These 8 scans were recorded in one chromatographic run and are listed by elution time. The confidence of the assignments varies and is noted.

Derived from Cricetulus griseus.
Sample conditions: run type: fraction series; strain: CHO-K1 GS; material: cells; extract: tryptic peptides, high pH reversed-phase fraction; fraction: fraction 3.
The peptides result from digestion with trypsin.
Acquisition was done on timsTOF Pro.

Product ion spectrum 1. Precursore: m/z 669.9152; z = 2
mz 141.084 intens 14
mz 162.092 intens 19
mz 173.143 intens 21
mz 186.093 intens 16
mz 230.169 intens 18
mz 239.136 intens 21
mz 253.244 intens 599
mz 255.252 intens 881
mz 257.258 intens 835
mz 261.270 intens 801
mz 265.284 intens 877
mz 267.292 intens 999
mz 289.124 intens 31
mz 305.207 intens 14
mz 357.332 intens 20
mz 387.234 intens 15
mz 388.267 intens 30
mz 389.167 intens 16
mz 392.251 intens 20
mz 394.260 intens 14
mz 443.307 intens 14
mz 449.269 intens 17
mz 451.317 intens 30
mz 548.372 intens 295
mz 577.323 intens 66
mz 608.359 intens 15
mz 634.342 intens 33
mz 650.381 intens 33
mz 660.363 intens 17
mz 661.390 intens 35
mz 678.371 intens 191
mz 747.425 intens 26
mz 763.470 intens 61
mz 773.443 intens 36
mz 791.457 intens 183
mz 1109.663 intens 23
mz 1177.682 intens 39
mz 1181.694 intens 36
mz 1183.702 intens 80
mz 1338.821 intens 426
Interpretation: [TMTpro]-SGQTIPK[TMTpro], 0.85
Explained intensity: 19%
Organism: Cricetulus griseus
Neutral mass: 1337.816 Da
Fragment annotation:
mz 141.084 intens 14 <unassigned>
mz 162.092 intens 19 <unassigned>
mz 173.143 intens 21 <unassigned>
mz 186.093 intens 16 <unassigned>
mz 230.169 intens 18 <unassigned>
mz 239.136 intens 21 <unassigned>
mz 253.244 intens 599 <unassigned>
mz 255.252 intens 881 <unassigned>
mz 257.258 intens 835 <unassigned>
mz 261.270 intens 801 <unassigned>
mz 265.284 intens 877 <unassigned>
mz 267.292 intens 999 <unassigned>
mz 289.124 intens 31 <unassigned>
mz 305.207 intens 14 <unassigned>
mz 357.332 intens 20 <unassigned>
mz 387.234 intens 15 <unassigned>
mz 388.267 intens 30 <unassigned>
mz 389.167 intens 16 <unassigned>
mz 392.251 intens 20 <b1>
mz 394.260 intens 14 <unassigned>
mz 443.307 intens 14 <unassigned>
mz 449.269 intens 17 <b2>
mz 451.317 intens 30 <y1>
mz 548.372 intens 295 <y2>
mz 577.323 intens 66 <b3>
mz 608.359 intens 15 <unassigned>
mz 634.342 intens 33 <unassigned>
mz 650.381 intens 33 <a4>
mz 660.363 intens 17 <b4-H2O>
mz 661.390 intens 35 <parent-NH3 2+>
mz 678.371 intens 191 <b4>
mz 747.425 intens 26 <unassigned>
mz 763.470 intens 61 <unassigned>
mz 773.443 intens 36 <b5-H2O>
mz 791.457 intens 183 <b5>
mz 1109.663 intens 23 <unassigned>
mz 1177.682 intens 39 <unassigned>
mz 1181.694 intens 36 <unassigned>
mz 1183.702 intens 80 <unassigned>
mz 1338.821 intens 426 <parent>

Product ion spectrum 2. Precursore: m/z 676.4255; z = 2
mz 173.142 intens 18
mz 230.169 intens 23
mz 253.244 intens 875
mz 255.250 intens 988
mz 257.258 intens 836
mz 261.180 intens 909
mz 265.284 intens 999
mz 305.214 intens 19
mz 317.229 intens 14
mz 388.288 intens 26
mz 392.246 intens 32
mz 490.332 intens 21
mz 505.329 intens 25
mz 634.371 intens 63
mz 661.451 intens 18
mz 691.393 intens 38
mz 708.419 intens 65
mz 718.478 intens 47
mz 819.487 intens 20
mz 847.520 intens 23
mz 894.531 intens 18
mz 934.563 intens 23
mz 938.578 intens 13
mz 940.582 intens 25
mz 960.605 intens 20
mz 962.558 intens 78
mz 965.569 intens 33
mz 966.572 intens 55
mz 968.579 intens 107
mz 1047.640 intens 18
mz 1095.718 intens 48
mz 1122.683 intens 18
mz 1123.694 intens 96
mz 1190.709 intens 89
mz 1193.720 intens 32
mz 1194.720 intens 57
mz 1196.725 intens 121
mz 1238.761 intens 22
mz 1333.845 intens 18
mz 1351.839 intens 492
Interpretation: [TMTpro]-SLEGK[TMTpro]PL, 0.75
Neutral mass: 1350.836 Da
Fragment annotation:
mz 173.142 intens 18 <unassigned>
mz 230.169 intens 23 <unassigned>
mz 253.244 intens 875 <unassigned>
mz 255.250 intens 988 <unassigned>
mz 257.258 intens 836 <unassigned>
mz 261.180 intens 909 <unassigned>
mz 265.284 intens 999 <unassigned>
mz 305.214 intens 19 <intact tag>
mz 317.229 intens 14 <unassigned>
mz 388.288 intens 26 <unassigned>
mz 392.246 intens 32 <b1>
mz 490.332 intens 21 <unassigned>
mz 505.329 intens 25 <b2>
mz 634.371 intens 63 <b3>
mz 661.451 intens 18 <y3>
mz 691.393 intens 38 <b4>
mz 708.419 intens 65 <unassigned>
mz 718.478 intens 47 <y4>
mz 819.487 intens 20 <unassigned>
mz 847.520 intens 23 <y5>
mz 894.531 intens 18 <unassigned>
mz 934.563 intens 23 <unassigned>
mz 938.578 intens 13 <unassigned>
mz 940.582 intens 25 <unassigned>
mz 960.605 intens 20 <y6>
mz 962.558 intens 78 <unassigned>
mz 965.569 intens 33 <unassigned>
mz 966.572 intens 55 <unassigned>
mz 968.579 intens 107 <unassigned>
mz 1047.640 intens 18 <unassigned>
mz 1095.718 intens 48 <unassigned>
mz 1122.683 intens 18 <unassigned>
mz 1123.694 intens 96 <b5>
mz 1190.709 intens 89 <unassigned>
mz 1193.720 intens 32 <unassigned>
mz 1194.720 intens 57 <unassigned>
mz 1196.725 intens 121 <unassigned>
mz 1238.761 intens 22 <unassigned>
mz 1333.845 intens 18 <unassigned>
mz 1351.839 intens 492 <parent>

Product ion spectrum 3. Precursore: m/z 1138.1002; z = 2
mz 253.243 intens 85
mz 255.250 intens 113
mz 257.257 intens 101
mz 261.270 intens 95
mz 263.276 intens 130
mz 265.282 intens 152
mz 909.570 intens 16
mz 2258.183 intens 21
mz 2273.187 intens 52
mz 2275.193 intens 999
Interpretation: [TMTpro]-C[Carbamidomethyl]EEC[Carbamidomethyl]IQLEPTFIK[TMTpro], 0.60
Neutral mass: 2274.186 Da
Fragment annotation:
mz 253.243 intens 85 <unassigned>
mz 255.250 intens 113 <unassigned>
mz 257.257 intens 101 <unassigned>
mz 261.270 intens 95 <unassigned>
mz 263.276 intens 130 <unassigned>
mz 265.282 intens 152 <unassigned>
mz 909.570 intens 16 <y5>
mz 2258.183 intens 21 <unassigned>
mz 2273.187 intens 52 <unassigned>
mz 2275.193 intens 999 <parent>

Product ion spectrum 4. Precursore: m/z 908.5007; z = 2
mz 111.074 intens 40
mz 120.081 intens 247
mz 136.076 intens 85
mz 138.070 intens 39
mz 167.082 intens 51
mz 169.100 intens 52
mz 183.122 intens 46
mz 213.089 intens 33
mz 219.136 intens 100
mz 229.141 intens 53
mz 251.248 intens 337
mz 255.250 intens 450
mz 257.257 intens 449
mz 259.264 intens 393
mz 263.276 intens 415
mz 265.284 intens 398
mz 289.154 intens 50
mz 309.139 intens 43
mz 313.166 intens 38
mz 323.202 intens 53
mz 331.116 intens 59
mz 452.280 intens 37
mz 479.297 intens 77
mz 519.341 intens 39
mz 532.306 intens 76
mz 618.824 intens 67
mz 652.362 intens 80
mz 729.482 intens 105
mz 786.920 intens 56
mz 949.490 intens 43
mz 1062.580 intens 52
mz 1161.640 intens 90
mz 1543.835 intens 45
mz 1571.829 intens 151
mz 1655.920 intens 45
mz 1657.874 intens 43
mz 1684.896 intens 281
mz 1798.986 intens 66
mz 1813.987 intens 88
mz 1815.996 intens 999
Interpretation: [TMTpro]-FEAPEALFQPHLI, 0.99
Explained intensity: 34%
Neutral mass: 1814.987 Da
Fragment annotation:
mz 111.074 intens 40 <unassigned>
mz 120.081 intens 247 <Imm-F>
mz 136.076 intens 85 <unassigned>
mz 138.070 intens 39 <unassigned>
mz 167.082 intens 51 <unassigned>
mz 169.100 intens 52 <unassigned>
mz 183.122 intens 46 <unassigned>
mz 213.089 intens 33 <unassigned>
mz 219.136 intens 100 <unassigned>
mz 229.141 intens 53 <unassigned>
mz 251.248 intens 337 <unassigned>
mz 255.250 intens 450 <unassigned>
mz 257.257 intens 449 <unassigned>
mz 259.264 intens 393 <unassigned>
mz 263.276 intens 415 <unassigned>
mz 265.284 intens 398 <unassigned>
mz 289.154 intens 50 <unassigned>
mz 309.139 intens 43 <unassigned>
mz 313.166 intens 38 <unassigned>
mz 323.202 intens 53 <unassigned>
mz 331.116 intens 59 <unassigned>
mz 452.280 intens 37 <b1>
mz 479.297 intens 77 <y4>
mz 519.341 intens 39 <unassigned>
mz 532.306 intens 76 <unassigned>
mz 618.824 intens 67 <unassigned>
mz 652.362 intens 80 <b3>
mz 729.482 intens 105 <unassigned>
mz 786.920 intens 56 <unassigned>
mz 949.490 intens 43 <b6>
mz 1062.580 intens 52 <b7>
mz 1161.640 intens 90 <unassigned>
mz 1543.835 intens 45 <unassigned>
mz 1571.829 intens 151 <b11>
mz 1655.920 intens 45 <unassigned>
mz 1657.874 intens 43 <unassigned>
mz 1684.896 intens 281 <b12>
mz 1798.986 intens 66 <unassigned>
mz 1813.987 intens 88 <unassigned>
mz 1815.996 intens 999 <parent>

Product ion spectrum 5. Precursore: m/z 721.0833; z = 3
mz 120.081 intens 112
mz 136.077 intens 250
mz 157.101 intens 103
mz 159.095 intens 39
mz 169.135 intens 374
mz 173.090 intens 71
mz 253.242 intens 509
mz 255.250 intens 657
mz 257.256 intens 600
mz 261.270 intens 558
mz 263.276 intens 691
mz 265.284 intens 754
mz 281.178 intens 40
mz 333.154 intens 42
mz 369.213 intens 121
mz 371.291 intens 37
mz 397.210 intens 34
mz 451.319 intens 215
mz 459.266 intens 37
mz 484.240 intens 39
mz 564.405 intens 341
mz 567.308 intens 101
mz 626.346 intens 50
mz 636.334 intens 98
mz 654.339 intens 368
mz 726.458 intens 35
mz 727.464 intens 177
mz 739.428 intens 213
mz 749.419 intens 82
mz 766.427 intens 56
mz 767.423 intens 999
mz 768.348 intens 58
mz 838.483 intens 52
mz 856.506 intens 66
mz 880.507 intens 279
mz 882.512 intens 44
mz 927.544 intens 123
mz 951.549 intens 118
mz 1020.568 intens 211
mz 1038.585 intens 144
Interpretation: [TMTpro]-FDSLLASPVAEYLK[TMTpro], 0.99
Explained intensity: 46%
Organism: Cricetulus griseus
Neutral mass: 2160.228 Da
Fragment annotation:
mz 120.081 intens 112 <Imm-F>
mz 136.077 intens 250 <Imm-Y>
mz 157.101 intens 103 <unassigned>
mz 159.095 intens 39 <unassigned>
mz 169.135 intens 374 <unassigned>
mz 173.090 intens 71 <unassigned>
mz 253.242 intens 509 <unassigned>
mz 255.250 intens 657 <unassigned>
mz 257.256 intens 600 <unassigned>
mz 261.270 intens 558 <unassigned>
mz 263.276 intens 691 <unassigned>
mz 265.284 intens 754 <unassigned>
mz 281.178 intens 40 <unassigned>
mz 333.154 intens 42 <unassigned>
mz 369.213 intens 121 <internal-LASP>
mz 371.291 intens 37 <unassigned>
mz 397.210 intens 34 <internal-PVAE>
mz 451.319 intens 215 <y1>
mz 459.266 intens 37 <unassigned>
mz 484.240 intens 39 <unassigned>
mz 564.405 intens 341 <y2>
mz 567.308 intens 101 <b2>
mz 626.346 intens 50 <a3>
mz 636.334 intens 98 <b3-H2O>
mz 654.339 intens 368 <b3>
mz 726.458 intens 35 <unassigned>
mz 727.464 intens 177 <y3>
mz 739.428 intens 213 <a4>
mz 749.419 intens 82 <b4-H2O>
mz 766.427 intens 56 <unassigned>
mz 767.423 intens 999 <b4>
mz 768.348 intens 58 <unassigned>
mz 838.483 intens 52 <unassigned>
mz 856.506 intens 66 <y4>
mz 880.507 intens 279 <b5>
mz 882.512 intens 44 <unassigned>
mz 927.544 intens 123 <y5>
mz 951.549 intens 118 <b6>
mz 1020.568 intens 211 <b7-H2O>
mz 1038.585 intens 144 <b7>

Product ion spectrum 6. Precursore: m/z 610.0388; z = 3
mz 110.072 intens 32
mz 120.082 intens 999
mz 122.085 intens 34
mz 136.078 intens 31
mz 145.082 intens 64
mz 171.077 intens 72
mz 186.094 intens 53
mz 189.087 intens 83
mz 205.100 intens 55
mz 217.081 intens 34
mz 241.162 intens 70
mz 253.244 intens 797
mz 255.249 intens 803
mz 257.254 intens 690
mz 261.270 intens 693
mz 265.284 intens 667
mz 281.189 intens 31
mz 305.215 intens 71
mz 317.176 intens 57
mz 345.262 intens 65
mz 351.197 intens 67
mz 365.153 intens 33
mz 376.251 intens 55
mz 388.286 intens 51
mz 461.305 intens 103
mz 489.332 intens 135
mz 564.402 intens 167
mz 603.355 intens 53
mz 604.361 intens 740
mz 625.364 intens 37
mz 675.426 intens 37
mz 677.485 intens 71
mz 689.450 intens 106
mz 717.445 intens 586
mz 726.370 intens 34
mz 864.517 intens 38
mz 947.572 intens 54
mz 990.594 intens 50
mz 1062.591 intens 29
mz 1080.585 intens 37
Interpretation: [TMTpro]-AIDLFTDAIK[TMTpro]L, 0.99
Explained intensity: 39%
Neutral mass: 1827.095 Da
Fragment annotation:
mz 110.072 intens 32 <unassigned>
mz 120.082 intens 999 <Imm-F>
mz 122.085 intens 34 <unassigned>
mz 136.078 intens 31 <unassigned>
mz 145.082 intens 64 <unassigned>
mz 171.077 intens 72 <unassigned>
mz 186.094 intens 53 <unassigned>
mz 189.087 intens 83 <unassigned>
mz 205.100 intens 55 <unassigned>
mz 217.081 intens 34 <unassigned>
mz 241.162 intens 70 <unassigned>
mz 253.244 intens 797 <unassigned>
mz 255.249 intens 803 <unassigned>
mz 257.254 intens 690 <unassigned>
mz 261.270 intens 693 <unassigned>
mz 265.284 intens 667 <unassigned>
mz 281.189 intens 31 <unassigned>
mz 305.215 intens 71 <intact tag>
mz 317.176 intens 57 <unassigned>
mz 345.262 intens 65 <unassigned>
mz 351.197 intens 67 <unassigned>
mz 365.153 intens 33 <unassigned>
mz 376.251 intens 55 <b1>
mz 388.286 intens 51 <unassigned>
mz 461.305 intens 103 <unassigned>
mz 489.332 intens 135 <b2>
mz 564.402 intens 167 <y2>
mz 603.355 intens 53 <unassigned>
mz 604.361 intens 740 <b3>
mz 625.364 intens 37 <unassigned>
mz 675.426 intens 37 <unassigned>
mz 677.485 intens 71 <y3>
mz 689.450 intens 106 <a4>
mz 717.445 intens 586 <b4>
mz 726.370 intens 34 <unassigned>
mz 864.517 intens 38 <b5>
mz 947.572 intens 54 <y6-NH3>
mz 990.594 intens 50 <unassigned>
mz 1062.591 intens 29 <unassigned>
mz 1080.585 intens 37 <b7>

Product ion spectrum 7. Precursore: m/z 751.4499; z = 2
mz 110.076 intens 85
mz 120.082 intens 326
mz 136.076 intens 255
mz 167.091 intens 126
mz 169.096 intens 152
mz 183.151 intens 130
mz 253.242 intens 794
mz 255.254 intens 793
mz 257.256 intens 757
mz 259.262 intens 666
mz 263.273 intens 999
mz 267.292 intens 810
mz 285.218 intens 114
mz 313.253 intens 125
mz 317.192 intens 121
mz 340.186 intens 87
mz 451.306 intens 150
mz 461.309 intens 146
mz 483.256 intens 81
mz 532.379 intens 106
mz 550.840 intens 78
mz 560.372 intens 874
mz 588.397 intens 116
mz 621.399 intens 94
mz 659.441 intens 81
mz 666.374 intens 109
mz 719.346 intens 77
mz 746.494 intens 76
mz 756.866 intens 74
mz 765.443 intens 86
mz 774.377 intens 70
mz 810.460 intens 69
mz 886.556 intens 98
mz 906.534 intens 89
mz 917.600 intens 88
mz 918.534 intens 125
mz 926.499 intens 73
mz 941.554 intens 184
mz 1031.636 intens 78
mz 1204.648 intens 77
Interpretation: [TMTpro]-VGVPFNIPLEL, 0.35
Neutral mass: 1500.885 Da
Fragment annotation:
mz 110.076 intens 85 <unassigned>
mz 120.082 intens 326 <Imm-F>
mz 136.076 intens 255 <unassigned>
mz 167.091 intens 126 <unassigned>
mz 169.096 intens 152 <unassigned>
mz 183.151 intens 130 <unassigned>
mz 253.242 intens 794 <unassigned>
mz 255.254 intens 793 <unassigned>
mz 257.256 intens 757 <unassigned>
mz 259.262 intens 666 <unassigned>
mz 263.273 intens 999 <unassigned>
mz 267.292 intens 810 <unassigned>
mz 285.218 intens 114 <unassigned>
mz 313.253 intens 125 <unassigned>
mz 317.192 intens 121 <unassigned>
mz 340.186 intens 87 <unassigned>
mz 451.306 intens 150 <unassigned>
mz 461.309 intens 146 <b2>
mz 483.256 intens 81 <unassigned>
mz 532.379 intens 106 <a3>
mz 550.840 intens 78 <unassigned>
mz 560.372 intens 874 <b3>
mz 588.397 intens 116 <unassigned>
mz 621.399 intens 94 <unassigned>
mz 659.441 intens 81 <unassigned>
mz 666.374 intens 109 <unassigned>
mz 719.346 intens 77 <unassigned>
mz 746.494 intens 76 <unassigned>
mz 756.866 intens 74 <unassigned>
mz 765.443 intens 86 <unassigned>
mz 774.377 intens 70 <unassigned>
mz 810.460 intens 69 <unassigned>
mz 886.556 intens 98 <unassigned>
mz 906.534 intens 89 <unassigned>
mz 917.600 intens 88 <unassigned>
mz 918.534 intens 125 <b6>
mz 926.499 intens 73 <unassigned>
mz 941.554 intens 184 <unassigned>
mz 1031.636 intens 78 <b7>
mz 1204.648 intens 77 <unassigned>

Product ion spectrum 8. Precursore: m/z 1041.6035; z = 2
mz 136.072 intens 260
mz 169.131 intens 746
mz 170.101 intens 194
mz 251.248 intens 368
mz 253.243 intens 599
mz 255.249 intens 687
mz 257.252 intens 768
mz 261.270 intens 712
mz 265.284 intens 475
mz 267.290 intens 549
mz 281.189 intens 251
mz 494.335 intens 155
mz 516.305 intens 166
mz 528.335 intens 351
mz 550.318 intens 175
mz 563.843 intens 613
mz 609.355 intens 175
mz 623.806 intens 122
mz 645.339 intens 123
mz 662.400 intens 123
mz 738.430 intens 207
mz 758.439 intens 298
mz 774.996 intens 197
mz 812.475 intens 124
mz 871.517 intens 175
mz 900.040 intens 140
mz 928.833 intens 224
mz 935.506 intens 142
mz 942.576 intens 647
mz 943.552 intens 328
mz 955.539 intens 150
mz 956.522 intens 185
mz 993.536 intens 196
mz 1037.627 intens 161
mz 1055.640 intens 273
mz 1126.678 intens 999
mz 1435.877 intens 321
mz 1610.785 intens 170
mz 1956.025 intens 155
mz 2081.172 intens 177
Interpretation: [TMTpro]-NPEILAIAPVLLDALTD, 0.85
Explained intensity: 26%
Neutral mass: 2081.192 Da
Fragment annotation:
mz 136.072 intens 260 <unassigned>
mz 169.131 intens 746 <unassigned>
mz 170.101 intens 194 <unassigned>
mz 251.248 intens 368 <unassigned>
mz 253.243 intens 599 <unassigned>
mz 255.249 intens 687 <unassigned>
mz 257.252 intens 768 <unassigned>
mz 261.270 intens 712 <unassigned>
mz 265.284 intens 475 <unassigned>
mz 267.290 intens 549 <unassigned>
mz 281.189 intens 251 <unassigned>
mz 494.335 intens 155 <unassigned>
mz 516.305 intens 166 <b2>
mz 528.335 intens 351 <unassigned>
mz 550.318 intens 175 <unassigned>
mz 563.843 intens 613 <unassigned>
mz 609.355 intens 175 <internal-PVLLDA>
mz 623.806 intens 122 <unassigned>
mz 645.339 intens 123 <unassigned>
mz 662.400 intens 123 <unassigned>
mz 738.430 intens 207 <unassigned>
mz 758.439 intens 298 <b4>
mz 774.996 intens 197 <unassigned>
mz 812.475 intens 124 <unassigned>
mz 871.517 intens 175 <b5>
mz 900.040 intens 140 <unassigned>
mz 928.833 intens 224 <unassigned>
mz 935.506 intens 142 <unassigned>
mz 942.576 intens 647 <b6>
mz 943.552 intens 328 <unassigned>
mz 955.539 intens 150 <unassigned>
mz 956.522 intens 185 <y9>
mz 993.536 intens 196 <unassigned>
mz 1037.627 intens 161 <b7-H2O>
mz 1055.640 intens 273 <b7>
mz 1126.678 intens 999 <b8>
mz 1435.877 intens 321 <b11>
mz 1610.785 intens 170 <unassigned>
mz 1956.025 intens 155 <unassigned>
mz 2081.172 intens 177 <unassigned>